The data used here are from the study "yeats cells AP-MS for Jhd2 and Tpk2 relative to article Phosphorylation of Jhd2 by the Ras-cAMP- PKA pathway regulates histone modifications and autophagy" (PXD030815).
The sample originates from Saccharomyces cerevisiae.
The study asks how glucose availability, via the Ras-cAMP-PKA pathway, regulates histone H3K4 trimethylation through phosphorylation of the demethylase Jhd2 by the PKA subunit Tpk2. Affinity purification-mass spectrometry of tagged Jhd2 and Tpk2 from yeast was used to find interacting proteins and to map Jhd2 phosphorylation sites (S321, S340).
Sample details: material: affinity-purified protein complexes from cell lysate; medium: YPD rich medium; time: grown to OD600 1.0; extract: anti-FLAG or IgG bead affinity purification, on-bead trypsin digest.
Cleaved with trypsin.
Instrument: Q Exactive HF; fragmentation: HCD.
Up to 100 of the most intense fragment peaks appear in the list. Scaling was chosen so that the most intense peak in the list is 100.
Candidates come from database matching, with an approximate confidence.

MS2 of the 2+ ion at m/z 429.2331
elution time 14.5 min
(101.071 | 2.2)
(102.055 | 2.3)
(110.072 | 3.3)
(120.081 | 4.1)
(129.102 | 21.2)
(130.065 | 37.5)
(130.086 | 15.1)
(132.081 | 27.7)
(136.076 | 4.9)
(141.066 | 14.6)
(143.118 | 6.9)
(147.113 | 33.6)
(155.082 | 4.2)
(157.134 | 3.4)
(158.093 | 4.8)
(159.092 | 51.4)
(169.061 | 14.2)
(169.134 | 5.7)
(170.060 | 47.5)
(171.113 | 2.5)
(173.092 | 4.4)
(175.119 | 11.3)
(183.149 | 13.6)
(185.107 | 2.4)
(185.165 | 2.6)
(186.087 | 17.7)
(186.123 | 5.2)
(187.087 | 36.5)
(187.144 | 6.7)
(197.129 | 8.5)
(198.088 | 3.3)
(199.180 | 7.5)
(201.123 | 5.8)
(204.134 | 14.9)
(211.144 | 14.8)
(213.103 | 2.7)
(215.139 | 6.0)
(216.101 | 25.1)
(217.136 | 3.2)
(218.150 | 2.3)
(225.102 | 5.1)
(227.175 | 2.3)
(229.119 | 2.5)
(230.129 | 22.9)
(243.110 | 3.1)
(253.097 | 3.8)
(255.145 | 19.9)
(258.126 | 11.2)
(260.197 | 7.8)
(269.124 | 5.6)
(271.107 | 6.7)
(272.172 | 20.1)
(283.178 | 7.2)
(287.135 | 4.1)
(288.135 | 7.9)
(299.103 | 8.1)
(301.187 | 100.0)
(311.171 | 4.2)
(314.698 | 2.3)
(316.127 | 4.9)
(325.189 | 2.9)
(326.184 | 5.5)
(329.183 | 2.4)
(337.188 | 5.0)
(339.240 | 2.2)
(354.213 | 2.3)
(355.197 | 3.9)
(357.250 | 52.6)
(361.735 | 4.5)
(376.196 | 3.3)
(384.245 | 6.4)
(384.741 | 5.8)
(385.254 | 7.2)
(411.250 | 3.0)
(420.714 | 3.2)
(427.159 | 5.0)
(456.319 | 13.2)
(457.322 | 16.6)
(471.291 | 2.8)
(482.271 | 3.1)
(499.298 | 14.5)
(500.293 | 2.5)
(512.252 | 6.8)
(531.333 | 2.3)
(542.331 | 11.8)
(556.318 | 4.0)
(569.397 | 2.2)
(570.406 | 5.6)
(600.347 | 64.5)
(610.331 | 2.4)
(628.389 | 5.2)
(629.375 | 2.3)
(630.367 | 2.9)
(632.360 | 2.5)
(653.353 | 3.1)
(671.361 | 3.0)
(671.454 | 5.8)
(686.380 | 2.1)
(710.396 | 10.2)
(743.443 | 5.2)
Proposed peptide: WEAGIPGK
Confidence: very likely, 90%
Alternatives: none
Molecular formula: C40H60N10O11
Backbone bonds with an ion: 6 of 7
Neutral mass: 856.452 Da
Order taken from the database: G4-I5
Explained peaks: 301.187 [y3+], 159.092 [imm W], 147.113 [y1+], 129.102 [y1-H2O+], 130.086 [y1-NH3+], 204.134 [y2+], 542.331 [y6+], 288.135 [a2+], 283.178 [y3-H2O+], 186.123 [y2-H2O+], 316.127 [b2+], 420.714 [parent-NH3++], 653.353 [y7-H2O+], 671.361 [y7+], 325.189 [int. GIPG], 471.291 [y5+], 102.055 [imm E]